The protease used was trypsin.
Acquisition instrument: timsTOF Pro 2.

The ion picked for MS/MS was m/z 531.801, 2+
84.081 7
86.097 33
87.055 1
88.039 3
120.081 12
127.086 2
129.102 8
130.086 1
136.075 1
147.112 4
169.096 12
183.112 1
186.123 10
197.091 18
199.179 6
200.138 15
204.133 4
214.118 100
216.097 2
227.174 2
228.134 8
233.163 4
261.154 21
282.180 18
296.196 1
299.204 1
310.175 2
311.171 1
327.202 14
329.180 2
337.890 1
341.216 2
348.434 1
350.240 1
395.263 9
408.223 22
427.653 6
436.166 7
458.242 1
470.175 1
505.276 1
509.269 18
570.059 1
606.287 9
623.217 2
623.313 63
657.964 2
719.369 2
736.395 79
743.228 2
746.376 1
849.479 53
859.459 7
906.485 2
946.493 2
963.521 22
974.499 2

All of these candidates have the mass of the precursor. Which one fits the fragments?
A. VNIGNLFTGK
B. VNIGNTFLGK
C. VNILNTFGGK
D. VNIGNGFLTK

VNILNTFGGK, choice C. Matched b and y ions stand at 8 for A, 9 for B, 12 for C and 6 for D.

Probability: 99%
What each peak is: imm K-NH3 (84.081), imm L/I (86.097), imm N (87.055), imm F (120.081), y1-H2O (129.102), y1-NH3 (130.086), y1 (147.112), a2 (186.123), b2-NH3 (197.091), int. IL-CO (199.179), int. NI-CO (200.138), y2 (204.133), b2 (214.118), int. NT (216.097), int. IL (227.174), int. NI (228.134), y3 (261.154), a3 (299.204), b3-NH3 (310.175), int. LNT-H2O (311.171), b3 (327.202), int. LNT (329.180), int. NIL (341.216), y4 (408.223), y5 (509.269), y6-NH3 (606.287), y6 (623.313), y7-NH3 (719.369), y7 (736.395), y8 (849.479), b8 (859.459), y9-NH3 (946.493), y9 (963.521)